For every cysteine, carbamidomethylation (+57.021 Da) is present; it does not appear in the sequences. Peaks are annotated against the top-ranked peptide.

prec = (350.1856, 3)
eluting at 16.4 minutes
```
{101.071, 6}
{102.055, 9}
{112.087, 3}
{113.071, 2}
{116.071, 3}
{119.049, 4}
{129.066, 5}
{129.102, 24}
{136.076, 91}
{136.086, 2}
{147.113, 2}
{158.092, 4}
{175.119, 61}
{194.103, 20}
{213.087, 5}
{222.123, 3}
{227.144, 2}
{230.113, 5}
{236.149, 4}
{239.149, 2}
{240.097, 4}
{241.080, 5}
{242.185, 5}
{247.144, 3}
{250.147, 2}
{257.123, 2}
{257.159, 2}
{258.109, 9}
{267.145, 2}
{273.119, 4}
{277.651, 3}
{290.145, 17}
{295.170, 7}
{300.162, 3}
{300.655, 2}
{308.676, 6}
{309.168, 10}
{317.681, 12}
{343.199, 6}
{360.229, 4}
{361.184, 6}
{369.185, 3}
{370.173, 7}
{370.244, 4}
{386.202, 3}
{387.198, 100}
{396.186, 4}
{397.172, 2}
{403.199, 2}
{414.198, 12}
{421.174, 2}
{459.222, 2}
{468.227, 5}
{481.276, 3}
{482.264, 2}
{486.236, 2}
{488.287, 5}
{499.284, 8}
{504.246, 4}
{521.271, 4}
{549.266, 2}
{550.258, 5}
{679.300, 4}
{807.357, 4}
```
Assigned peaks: Q immonium (101.07), E immonium (102.06), R-NH3 immonium (112.09), Y immonium (136.08), y(1)-NH3 (158.09), y(1) (175.12), y(3)++ (194.10), internal PD (213.09), internal QE-CO (230.11), internal QE-H2O (240.10), b(2) (242.19), b(4)++ (250.15), internal KQ (257.16), internal QE (258.11), y(2)-NH3 (273.12), y(2) (290.15), y(3)-H2O (369.19), y(3)-NH3 (370.17), b(3) (370.24), internal KQE (386.20), y(3) (387.20), y(7)-H2O++ (459.22), y(7)++ (468.23), b(4)-H2O (481.28), b(4)-NH3 (482.26), b(4) (499.28), internal KQEY (549.27), y(4) (550.26), y(5) (679.30), y(6) (807.36)
Possible peptides: {"LKQEYPDR": "99%"}
Mods: none
Error: +0.1 ppm
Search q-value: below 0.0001
Neutral mass: 1047.535 Da
Residues the ladder does not order: none

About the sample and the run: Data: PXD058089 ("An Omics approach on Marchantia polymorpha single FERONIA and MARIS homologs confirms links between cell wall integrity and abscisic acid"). The sample originates from Marchantia polymorpha. Experimental condition: run type: fraction series; material: thallus with rhizoids; pooled conditions: Tak-1, Tak-2, Mpfer-1, Mpmri-1; extract: strong cation exchange fractionation; fraction: SCX fraction 8. For digestion, trypsin was used. Instrument: Q Exactive Plus, HCD.